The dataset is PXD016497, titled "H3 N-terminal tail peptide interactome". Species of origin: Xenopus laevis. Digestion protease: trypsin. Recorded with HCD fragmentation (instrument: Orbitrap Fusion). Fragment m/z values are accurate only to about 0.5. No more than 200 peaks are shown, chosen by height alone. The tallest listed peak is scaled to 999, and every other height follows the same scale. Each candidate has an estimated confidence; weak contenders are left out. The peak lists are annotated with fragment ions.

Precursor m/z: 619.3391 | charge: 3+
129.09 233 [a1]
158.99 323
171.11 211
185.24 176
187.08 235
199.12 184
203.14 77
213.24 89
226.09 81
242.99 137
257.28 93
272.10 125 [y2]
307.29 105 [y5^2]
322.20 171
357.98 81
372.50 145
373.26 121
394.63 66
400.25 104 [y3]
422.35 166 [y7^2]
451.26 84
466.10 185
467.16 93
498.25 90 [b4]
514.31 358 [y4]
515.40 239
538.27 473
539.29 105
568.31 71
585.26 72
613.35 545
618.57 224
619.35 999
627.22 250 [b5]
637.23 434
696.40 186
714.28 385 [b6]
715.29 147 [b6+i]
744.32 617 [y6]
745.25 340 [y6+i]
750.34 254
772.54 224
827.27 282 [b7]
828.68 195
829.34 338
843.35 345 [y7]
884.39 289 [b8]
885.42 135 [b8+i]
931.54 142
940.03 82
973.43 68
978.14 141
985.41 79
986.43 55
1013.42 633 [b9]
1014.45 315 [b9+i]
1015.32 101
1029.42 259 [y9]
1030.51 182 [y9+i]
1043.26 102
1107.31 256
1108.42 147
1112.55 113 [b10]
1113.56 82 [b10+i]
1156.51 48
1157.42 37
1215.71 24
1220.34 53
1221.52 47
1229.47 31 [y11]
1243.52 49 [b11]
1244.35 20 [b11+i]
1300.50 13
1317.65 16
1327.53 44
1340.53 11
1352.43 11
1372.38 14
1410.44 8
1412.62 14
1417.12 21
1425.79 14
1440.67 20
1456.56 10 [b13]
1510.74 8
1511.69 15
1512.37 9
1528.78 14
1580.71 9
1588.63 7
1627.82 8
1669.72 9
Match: REVLESLGEVMVNKPR (99%)
Modifications: none
Mass error: -1.7 ppm
Share of listed intensity explained: 40%
Bond coverage: 11 of 15
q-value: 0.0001
Order not shown by the fragments: R1-L4, P15-R16